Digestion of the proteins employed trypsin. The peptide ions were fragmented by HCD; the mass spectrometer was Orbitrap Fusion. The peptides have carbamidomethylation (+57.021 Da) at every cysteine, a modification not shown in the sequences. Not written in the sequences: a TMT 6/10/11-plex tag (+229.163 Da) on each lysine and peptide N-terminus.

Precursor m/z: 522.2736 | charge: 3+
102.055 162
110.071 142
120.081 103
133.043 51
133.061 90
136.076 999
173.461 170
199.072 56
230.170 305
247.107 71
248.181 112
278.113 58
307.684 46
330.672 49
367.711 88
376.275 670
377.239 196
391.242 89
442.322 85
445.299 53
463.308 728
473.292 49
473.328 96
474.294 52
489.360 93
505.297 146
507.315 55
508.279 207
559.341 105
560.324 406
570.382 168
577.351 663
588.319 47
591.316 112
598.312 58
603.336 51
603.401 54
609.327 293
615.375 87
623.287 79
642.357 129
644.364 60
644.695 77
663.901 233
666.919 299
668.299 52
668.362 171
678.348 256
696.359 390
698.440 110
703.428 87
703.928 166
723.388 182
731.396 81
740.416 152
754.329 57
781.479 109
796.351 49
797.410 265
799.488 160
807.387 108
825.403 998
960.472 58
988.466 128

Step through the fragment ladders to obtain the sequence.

From precursor m/z 522.2736 and charge 3+, the neutral mass comes to 1563.799 Da.

y ions: C-terminus first, starting mass water plus a proton (19.018):
y1 376.275: +357.257 = K(+229.16)
y2 463.308: +87.033 = S
y3 577.351: +114.043 = N
y4 740.416: +163.065 = Y
How far from the last y ion to MH+? 824.39 = a gap (residues unknown)

Series: b; read from: N-terminus; start: a proton (1.007):
b1 377.239: +376.232 = F with the terminal +229.16
b2 508.279: +131.040 = M
b3 609.327: +101.048 = T
b4 696.359: +87.032 = S
b5 825.403: +129.044 = E
b6 988.466: +163.063 = Y
Last b ion to whole peptide (MH+, less water): 558.33 = a gap (residues unknown)

The spectrum matches FMTSEYNSK, whose calculated mass is 1563.801 Da.

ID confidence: confident
Fragment ions: 102.06 [imm(E)]; 120.08 [imm(F)]; 136.08 [imm(Y)]; 230.17 [intact tag]; 278.11 [YN internal]; 376.28 [y1]; 377.24 [b1]; 445.30 [y2-H2O]; 463.31 [y2]; 508.28 [b2]; 559.34 [y3-H2O]; 560.32 [y3-NH3]; 577.35 [y3]; 591.32 [b3-H2O]; 609.33 [b3]; 668.36 [a4]; 678.35 [b4-H2O]; 696.36 [b4]; 723.39 [y4-NH3]; 740.42 [y4]; 797.41 [a5]; 807.39 [b5-H2O]; 825.40 [b5]; 960.47 [a6]; 988.47 [b6]